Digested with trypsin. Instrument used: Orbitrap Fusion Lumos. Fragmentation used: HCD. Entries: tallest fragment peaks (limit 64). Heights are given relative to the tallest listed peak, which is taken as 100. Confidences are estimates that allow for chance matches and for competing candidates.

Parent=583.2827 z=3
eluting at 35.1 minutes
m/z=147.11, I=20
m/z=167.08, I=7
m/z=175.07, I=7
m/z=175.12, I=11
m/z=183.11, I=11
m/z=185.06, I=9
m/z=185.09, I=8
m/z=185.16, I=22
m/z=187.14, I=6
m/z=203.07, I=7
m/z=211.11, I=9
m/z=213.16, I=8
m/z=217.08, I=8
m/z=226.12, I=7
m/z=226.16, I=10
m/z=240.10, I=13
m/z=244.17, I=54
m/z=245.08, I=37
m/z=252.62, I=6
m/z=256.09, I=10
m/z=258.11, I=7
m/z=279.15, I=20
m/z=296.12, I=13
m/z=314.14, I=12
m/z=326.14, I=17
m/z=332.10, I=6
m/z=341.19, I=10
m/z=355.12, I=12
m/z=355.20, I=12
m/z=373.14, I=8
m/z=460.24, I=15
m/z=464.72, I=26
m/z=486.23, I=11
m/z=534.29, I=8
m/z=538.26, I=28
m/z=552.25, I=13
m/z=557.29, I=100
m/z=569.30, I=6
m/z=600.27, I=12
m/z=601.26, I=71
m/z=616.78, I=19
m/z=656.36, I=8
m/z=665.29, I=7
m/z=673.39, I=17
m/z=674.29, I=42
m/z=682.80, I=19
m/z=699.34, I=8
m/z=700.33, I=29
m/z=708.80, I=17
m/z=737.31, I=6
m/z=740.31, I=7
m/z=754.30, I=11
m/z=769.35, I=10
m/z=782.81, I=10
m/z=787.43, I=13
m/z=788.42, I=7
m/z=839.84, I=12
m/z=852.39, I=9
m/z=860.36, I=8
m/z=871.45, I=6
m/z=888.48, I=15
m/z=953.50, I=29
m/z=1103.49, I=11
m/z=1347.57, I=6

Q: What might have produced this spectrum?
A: DRVN(+0.98)DVC(+57.02)TNGQDLIK
Confidence: 85%
Other possibilities: something unlisted (prob. 15%)

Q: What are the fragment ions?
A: 147.11 is y1+; 187.14 is y3++; 486.23 is b4+; 601.26 is b5+; 656.36 is y6-NH3+; 673.39 is y6+; 700.33 is b6+; 787.43 is y7+; 860.36 is b7+; 871.45 is y8-NH3+; 888.48 is y8+

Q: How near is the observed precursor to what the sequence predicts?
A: Calculation gives m/z 583.2808, hence an error of +3.2 ppm.

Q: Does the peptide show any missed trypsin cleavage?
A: Missed cleavages: 1; C-terminal to R2.

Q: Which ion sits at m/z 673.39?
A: The ion y6+ gives the peak at m/z 673.39; it corresponds to the last 6 residues (GQDLIK), charge 1+.